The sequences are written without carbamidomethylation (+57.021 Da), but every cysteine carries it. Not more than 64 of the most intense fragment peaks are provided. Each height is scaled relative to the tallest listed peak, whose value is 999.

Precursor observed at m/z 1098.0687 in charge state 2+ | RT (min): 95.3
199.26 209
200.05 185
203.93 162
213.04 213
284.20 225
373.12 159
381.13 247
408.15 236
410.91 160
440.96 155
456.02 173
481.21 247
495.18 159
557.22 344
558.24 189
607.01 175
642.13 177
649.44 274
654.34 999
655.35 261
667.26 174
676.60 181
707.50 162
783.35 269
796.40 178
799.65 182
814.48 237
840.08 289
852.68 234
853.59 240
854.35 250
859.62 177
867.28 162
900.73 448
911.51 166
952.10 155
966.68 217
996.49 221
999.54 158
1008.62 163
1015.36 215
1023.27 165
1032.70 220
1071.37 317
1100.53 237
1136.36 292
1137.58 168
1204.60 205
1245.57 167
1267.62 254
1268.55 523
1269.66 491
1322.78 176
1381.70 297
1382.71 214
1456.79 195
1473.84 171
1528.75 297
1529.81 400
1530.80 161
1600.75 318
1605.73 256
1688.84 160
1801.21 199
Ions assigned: 654.34 [y6] | 1268.55 [y12] | 1269.66 [y12 iso1] | 557.22 [y5] | 1381.70 [y13] | 1528.75 [y14] | 649.44 [b8-H2O] | 783.35 [y7] | 655.35 [y6 iso1] | 854.35 [y8] | 481.21 [a6] | 814.48 [b9] | 1382.71 [y13 iso1] | 796.40 [b9-H2O] | 667.26 [b8]
Plausible peptides:
1) TPGGPVSAFLGIPFAEPPMGPR, probability 0.90
Modifications: none; Molecular formula: C102H155N25O27S; Monoisotopic mass: 2194.1245 Da; Bonds covered: 7 of 21; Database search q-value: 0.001; Protein: Acetylcholinesterase (ACHE, P22303); Taxon: Homo sapiens; Measured neutral mass: 2194.123 Da; Order not fixed by the main ion series: T1-A8, G11-F14, P18-R22

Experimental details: The sample was taken from Homo sapiens. Label-free proteomic profiling of healthy human skeletal muscle biopsies from two groups, to describe molecular differences in muscle under physiological conditions. The proteomes of the two groups were compared as part of a combined morphological, transcriptomic and proteomic study. Recorded for this sample: material: skeletal muscle biopsy; clinical group: healthy (no neuromuscular disorder); extract: whole tissue protein lysate, tryptic digest. Digestion protease: trypsin. Mass spectrometer: Orbitrap Fusion Lumos. Fragmentation method: HCD. Fragments were measured at unit resolution, so match them within 0.5 m/z.